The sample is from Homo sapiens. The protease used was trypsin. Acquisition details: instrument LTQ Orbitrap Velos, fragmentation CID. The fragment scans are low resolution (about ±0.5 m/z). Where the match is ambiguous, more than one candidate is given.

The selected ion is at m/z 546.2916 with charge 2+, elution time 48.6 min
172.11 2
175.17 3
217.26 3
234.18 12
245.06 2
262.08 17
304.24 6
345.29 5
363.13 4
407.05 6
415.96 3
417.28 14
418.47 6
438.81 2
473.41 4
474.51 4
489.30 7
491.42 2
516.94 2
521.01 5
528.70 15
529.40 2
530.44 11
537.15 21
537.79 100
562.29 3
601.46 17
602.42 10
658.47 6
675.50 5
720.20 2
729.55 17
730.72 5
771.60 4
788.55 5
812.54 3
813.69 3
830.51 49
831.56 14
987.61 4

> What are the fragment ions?
175.17 -> y1, 234.18 -> a2, 245.06 -> b2-NH3, 262.08 -> b2, 304.24 -> y2, 345.29 -> b3-H2O, 363.13 -> b3, 415.96 -> y7^2+, 417.28 -> y3, 473.41 -> b4-H2O, 489.30 -> y8^2+, 491.42 -> b4, 530.44 -> y4, 537.79 -> precursor-H2O^2+, 562.29 -> b5, 601.46 -> y5, 658.47 -> b6-NH3, 675.50 -> b6, 729.55 -> y6, 730.72 -> y6 isotope, 771.60 -> b7-NH3, 788.55 -> b7, 812.54 -> y7-H2O, 830.51 -> y7, 831.56 -> y7 isotope

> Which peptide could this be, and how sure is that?
NFTQALLER
Posterior probability: 0.99

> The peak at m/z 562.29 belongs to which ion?
Identity of m/z 562.29: b5 - the first 5 residues (NFTQA), charge 1+.

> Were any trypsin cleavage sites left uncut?
None.